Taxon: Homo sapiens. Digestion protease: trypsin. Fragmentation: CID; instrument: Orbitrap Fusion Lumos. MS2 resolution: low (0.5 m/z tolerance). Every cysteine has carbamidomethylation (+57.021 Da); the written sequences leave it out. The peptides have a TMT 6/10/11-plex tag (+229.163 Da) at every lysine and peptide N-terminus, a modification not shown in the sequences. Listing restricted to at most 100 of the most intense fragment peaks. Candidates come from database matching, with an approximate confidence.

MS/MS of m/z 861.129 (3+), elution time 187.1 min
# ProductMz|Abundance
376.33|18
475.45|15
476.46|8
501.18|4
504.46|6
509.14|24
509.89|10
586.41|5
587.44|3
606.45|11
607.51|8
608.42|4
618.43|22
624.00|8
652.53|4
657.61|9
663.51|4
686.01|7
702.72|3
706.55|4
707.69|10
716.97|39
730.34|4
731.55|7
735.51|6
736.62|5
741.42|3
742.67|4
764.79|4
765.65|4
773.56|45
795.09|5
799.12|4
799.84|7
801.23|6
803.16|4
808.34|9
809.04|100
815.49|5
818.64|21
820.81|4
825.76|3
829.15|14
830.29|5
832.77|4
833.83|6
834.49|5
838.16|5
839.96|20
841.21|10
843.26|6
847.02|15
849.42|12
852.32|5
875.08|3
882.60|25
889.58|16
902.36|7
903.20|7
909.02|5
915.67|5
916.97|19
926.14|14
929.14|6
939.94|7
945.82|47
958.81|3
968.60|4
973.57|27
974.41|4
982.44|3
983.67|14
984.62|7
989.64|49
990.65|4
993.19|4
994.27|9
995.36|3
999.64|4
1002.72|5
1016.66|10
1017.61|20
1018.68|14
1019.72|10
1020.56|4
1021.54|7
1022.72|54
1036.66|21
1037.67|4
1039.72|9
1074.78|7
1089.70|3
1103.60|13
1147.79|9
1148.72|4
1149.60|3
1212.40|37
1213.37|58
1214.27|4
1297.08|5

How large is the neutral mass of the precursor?
Taking the proton mass 1.00728 off the m/z and then multiplying by 3 gives 2580.365 Da.

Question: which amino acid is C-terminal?
Lysine, i.e. K.

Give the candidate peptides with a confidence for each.
YVLHM[+15.9949]IEDGEIFASINQK
Probability: 99%
Also possible: none

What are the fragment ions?
376.33 -> y1, 504.46 -> y2, 618.43 -> y3, 624.00 -> b8++, 716.97 -> b10++, 731.55 -> y4, 773.56 -> b11++, 818.64 -> y5, 847.02 -> y13++ or b12++, 882.60 -> b13++, 889.58 -> y6 or b5, 916.97 -> b14-H2O++, 926.14 -> b14++, 973.57 -> b15-H2O++, 1002.72 -> b6, 1036.66 -> y7, 1037.67 -> y7 isotope, 1039.72 -> b16++, 1103.60 -> b17++

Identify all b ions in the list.
b6, b8, b10, b11, b13, b14, b16 and b17.

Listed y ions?
y1, y2, y3, y4, y5 and y7.

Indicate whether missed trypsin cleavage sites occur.
No site was missed.